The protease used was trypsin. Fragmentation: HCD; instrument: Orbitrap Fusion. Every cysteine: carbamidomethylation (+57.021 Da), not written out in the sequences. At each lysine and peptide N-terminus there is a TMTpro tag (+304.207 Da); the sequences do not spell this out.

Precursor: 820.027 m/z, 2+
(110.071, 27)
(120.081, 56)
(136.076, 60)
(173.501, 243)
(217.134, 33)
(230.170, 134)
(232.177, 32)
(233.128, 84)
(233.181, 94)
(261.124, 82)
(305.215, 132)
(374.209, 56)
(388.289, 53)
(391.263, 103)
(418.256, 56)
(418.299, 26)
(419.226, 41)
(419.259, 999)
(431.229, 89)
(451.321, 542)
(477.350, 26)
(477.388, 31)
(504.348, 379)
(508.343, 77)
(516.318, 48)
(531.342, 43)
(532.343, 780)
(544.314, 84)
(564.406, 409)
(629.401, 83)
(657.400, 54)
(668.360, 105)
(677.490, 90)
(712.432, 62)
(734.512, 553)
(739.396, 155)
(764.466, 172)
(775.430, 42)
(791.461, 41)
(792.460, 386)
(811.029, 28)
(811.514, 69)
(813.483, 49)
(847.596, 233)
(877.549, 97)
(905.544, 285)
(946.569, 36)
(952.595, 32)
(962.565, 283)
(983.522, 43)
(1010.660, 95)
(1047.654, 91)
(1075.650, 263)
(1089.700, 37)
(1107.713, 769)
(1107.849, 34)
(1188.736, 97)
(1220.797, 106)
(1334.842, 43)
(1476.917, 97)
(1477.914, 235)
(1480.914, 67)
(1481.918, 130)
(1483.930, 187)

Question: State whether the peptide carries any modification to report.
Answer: Yes, the peptide has oxidation on M1.

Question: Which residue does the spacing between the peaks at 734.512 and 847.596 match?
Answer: A difference of 113.084 is observed; it matches leucine or isoleucine (L/I), residue mass 113.084.

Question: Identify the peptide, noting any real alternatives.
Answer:
#1 M(+15.99)LNLLGILK [very strong]

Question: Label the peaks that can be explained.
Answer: 734.51 (y4), 451.32 (y1), 564.41 (y2), 792.46 (b4), 905.54 (b5), 962.57 (b6), 1075.65 (b7), 847.60 (y5), 764.47 (a4), 305.22 (intact tag), 1188.74 (b8), 877.55 (a5), 1047.65 (a7), 677.49 (y3), 811.51 (p-NH3 2+), 775.43 (b4-NH3), 811.03 (p-H2O 2+)

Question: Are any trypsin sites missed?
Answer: The peptide contains none.

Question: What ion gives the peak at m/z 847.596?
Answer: The peak at m/z 847.596 belongs to y5, i.e. the last 5 residues (LGILK), charge 1+.

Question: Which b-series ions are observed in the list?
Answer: b4, b5, b6, b7 and b8.

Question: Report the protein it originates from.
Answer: Intraflagellar transport protein 81 homolog (Ift81, O35594), residues 65 to 73.